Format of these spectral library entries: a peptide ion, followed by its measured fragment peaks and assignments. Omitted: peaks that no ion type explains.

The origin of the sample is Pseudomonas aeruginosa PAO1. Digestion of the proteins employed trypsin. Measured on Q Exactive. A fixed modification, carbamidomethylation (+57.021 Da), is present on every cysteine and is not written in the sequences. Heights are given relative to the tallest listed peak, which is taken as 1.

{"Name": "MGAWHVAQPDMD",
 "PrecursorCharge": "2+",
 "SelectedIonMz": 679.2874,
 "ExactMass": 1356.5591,
 "m_z": [101.071,104.053,110.072,159.091,189.069,265.085,344.125,436.229,441.207,459.155,477.165,547.250,555.251,583.246,654.320,682.314,725.356,753.349,853.417,881.408,1093.491],
 "height": [0.16,0.81,0.11,0.06,0.10,0.47,0.31,0.09,0.13,0.19,0.79,0.13,0.15,0.31,0.21,0.59,0.11,0.49,0.13,1.00,0.40],
 "assignment": ["Imm-Q","Imm-M","Imm-H","Imm-W","b2+","y2+","int PDM","int HVAQ","b8++","y4-H2O+","y4+","b10++","a5+","b5+","a6+","b6+","a7+","b7+","a8+","b8+","b10+"]}
How sure: 0.99